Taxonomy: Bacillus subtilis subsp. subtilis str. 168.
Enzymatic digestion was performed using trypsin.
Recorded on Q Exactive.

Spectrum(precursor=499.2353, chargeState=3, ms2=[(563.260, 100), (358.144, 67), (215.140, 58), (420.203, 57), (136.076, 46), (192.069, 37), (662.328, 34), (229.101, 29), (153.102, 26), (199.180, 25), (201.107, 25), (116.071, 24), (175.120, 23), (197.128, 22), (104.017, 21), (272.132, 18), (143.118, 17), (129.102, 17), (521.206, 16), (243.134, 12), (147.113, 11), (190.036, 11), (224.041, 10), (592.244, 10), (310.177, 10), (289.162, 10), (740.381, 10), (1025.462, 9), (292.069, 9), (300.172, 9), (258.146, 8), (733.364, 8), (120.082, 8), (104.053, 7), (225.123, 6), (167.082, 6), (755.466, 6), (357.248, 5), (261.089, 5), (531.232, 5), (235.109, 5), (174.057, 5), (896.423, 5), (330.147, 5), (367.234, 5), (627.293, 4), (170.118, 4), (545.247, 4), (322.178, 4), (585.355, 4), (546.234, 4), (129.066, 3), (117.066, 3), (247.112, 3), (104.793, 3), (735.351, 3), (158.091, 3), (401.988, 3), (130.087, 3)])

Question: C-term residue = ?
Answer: Arginine, written R.

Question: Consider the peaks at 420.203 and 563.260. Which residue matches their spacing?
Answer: Measured gap 143.057 versus residue mass 143.058: a match to glutamate (E) with methylation.

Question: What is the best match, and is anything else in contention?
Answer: ELPMEYAVE(me)MNR
Reliability: fairly confident, 90%

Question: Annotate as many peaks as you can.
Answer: 104.053: immonium M, 136.076: immonium Y, 158.091: y1-NH3, 175.120: y1, 201.107: internal PM-CO, 215.140: a2, 225.123: b2-H2O, 229.101: internal PM, 235.109: internal YA, 243.134: b2, 261.089: internal ME, 272.132: y2-NH3, 289.162: y2, 322.178: b3-H2O, 358.144: internal PME, 420.203: y3, 521.206: internal PMEY, 545.247: y4-H2O, 546.234: y4-NH3, 563.260: y4, 592.244: internal PMEYA, 627.293: y10++, 662.328: y5, 733.364: y6, 896.423: y7, 1025.462: y8